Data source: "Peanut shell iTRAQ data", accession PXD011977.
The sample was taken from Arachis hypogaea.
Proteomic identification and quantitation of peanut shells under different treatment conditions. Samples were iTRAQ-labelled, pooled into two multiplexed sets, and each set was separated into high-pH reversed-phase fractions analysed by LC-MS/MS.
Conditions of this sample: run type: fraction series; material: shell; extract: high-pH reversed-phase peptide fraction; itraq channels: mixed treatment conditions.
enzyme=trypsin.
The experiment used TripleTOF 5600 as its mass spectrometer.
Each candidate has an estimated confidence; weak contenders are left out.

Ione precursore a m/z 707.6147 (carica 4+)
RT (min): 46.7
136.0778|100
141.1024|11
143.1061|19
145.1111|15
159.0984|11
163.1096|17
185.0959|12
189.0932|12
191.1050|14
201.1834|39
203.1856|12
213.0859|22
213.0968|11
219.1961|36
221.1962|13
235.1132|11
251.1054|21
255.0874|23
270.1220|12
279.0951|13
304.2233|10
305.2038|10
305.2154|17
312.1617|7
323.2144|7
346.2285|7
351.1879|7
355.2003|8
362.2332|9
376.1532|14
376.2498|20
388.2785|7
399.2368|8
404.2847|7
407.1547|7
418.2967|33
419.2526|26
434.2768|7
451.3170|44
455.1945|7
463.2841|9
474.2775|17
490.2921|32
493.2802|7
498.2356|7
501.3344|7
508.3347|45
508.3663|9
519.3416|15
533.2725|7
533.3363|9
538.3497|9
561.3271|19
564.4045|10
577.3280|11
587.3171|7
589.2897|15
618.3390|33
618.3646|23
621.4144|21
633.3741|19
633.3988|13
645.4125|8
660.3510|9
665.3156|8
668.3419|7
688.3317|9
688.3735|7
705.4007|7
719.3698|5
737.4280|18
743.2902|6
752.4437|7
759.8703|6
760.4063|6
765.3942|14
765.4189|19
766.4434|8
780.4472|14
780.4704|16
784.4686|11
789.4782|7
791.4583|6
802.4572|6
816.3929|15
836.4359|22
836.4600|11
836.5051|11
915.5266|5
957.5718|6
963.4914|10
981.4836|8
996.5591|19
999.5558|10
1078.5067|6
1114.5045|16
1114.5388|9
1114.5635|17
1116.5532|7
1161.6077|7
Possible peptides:
- (+304.21)-ANAGFAYDYQLVDVPDYLGK(+304.21), secure
Chemical formula: C117[13C]14H195N29[15N]2O38 | Mass error: -13.9 ppm | Explained intensity: 28% | Cleavages seen: 11 of 19 | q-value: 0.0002 | Precursor neutral mass: 2826.430 Da | Order taken from the database: Y7-D8, Y9-V14, P15-Y17
Matched peaks:
  136.0778 Imm-Y
  376.2498 b1
  407.1547 int DYQ
  451.3170 y1
  490.2921 b2
  508.3347 y2
  533.3363 a3
  561.3271 b3
  618.3390 b4
  621.4144 y3
  765.4189 b5
  836.4600 b6
  996.5591 y6
  1114.5388 b8